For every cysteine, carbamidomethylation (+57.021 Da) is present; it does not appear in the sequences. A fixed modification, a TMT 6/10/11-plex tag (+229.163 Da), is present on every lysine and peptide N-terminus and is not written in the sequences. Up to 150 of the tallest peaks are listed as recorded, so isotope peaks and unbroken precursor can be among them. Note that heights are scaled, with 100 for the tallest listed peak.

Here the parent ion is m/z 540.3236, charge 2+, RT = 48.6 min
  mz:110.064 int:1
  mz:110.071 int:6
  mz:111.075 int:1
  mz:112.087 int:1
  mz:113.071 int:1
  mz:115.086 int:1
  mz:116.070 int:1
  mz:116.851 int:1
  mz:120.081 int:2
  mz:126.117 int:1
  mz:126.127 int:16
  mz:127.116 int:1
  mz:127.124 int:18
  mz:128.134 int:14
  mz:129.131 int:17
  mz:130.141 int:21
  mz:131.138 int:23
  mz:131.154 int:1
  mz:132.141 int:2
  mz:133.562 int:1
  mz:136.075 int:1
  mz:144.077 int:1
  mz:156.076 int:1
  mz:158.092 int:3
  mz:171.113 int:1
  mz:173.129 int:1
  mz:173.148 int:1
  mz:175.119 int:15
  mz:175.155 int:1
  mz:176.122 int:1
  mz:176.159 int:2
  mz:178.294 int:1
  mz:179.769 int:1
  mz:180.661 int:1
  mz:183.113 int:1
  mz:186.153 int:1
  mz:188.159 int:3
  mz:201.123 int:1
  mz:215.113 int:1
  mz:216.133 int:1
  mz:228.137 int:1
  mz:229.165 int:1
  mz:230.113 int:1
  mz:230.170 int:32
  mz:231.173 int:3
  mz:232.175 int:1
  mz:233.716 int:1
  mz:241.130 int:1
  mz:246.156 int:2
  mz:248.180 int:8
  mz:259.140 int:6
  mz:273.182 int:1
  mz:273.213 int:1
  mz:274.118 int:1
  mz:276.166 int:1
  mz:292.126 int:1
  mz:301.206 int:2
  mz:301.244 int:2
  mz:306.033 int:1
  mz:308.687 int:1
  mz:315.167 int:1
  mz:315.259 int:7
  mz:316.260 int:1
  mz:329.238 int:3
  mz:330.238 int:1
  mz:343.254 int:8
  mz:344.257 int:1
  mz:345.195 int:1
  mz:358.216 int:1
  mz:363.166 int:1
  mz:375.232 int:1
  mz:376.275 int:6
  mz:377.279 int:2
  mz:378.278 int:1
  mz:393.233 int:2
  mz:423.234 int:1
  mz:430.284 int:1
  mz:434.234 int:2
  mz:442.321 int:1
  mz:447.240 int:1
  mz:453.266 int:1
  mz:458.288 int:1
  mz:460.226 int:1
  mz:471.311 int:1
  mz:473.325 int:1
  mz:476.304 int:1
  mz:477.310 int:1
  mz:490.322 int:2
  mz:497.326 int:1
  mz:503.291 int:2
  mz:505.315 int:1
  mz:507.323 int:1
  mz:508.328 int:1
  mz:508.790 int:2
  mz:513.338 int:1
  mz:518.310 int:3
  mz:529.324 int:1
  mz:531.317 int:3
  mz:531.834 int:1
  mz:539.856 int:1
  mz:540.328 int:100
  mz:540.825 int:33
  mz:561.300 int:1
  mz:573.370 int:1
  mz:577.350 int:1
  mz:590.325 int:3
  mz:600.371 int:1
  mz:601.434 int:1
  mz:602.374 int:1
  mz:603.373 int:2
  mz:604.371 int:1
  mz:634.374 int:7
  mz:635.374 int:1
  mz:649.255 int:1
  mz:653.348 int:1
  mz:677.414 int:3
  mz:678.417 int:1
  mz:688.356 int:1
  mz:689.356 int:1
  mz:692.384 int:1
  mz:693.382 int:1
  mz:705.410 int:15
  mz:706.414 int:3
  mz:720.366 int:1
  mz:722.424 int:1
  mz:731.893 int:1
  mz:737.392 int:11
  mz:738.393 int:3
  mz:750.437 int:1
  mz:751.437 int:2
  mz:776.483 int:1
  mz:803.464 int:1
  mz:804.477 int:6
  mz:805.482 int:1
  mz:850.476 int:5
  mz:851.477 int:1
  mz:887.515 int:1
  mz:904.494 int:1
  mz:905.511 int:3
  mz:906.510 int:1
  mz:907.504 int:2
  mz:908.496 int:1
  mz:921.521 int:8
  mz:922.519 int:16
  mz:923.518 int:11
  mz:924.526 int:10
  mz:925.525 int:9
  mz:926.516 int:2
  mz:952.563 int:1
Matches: {"IFSGAVTR": "99%"}
Error: -1.1 ppm
Intensity explained: 47%
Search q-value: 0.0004
Peak identities:
175.119  y1
276.166  y2
375.232  y3
503.291  y5
590.325  y6
737.392  y7
343.254  b1
490.322  b2
577.350  b3
634.374  b4
705.410  b5
804.477  b6
158.092  y1-NH3
259.140  y2-NH3
720.366  y7-NH3
887.515  b7-H2O
315.259  a1
677.414  a5
776.483  a6
531.317  parent-H2O²⁺
274.118  FSG-H2O internal
292.126  FSG internal
315.167  SGAV internal
363.166  FSGA internal
112.087  Imm-R-NH3
120.081  Imm-F
230.170  tag ion
126.117  reporter
126.127  reporter
127.124  reporter
128.134  reporter
129.131  reporter
130.141  reporter
131.138  reporter
132.141  reporter M+1
176.122  y1 M+1
231.173  tag ion M+1
232.175  tag ion M+2
316.260  a1 M+1
344.257  b1 M+1
635.374  b4 M+1
678.417  a5 M+1
706.414  b5 M+1
738.393  y7 M+1
805.482  b6 M+1

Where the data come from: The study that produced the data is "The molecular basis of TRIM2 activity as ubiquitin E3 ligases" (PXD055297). Organisms in this study: Homo sapiens and Mus musculus. Conditions of this sample: method: TMT isobaric labelling, high pH reversed-phase fractionation, nanoLC-MS/MS DDA; fraction: fraction 3. The proteins underwent trypsin digestion. Fragmentation technique: HCD.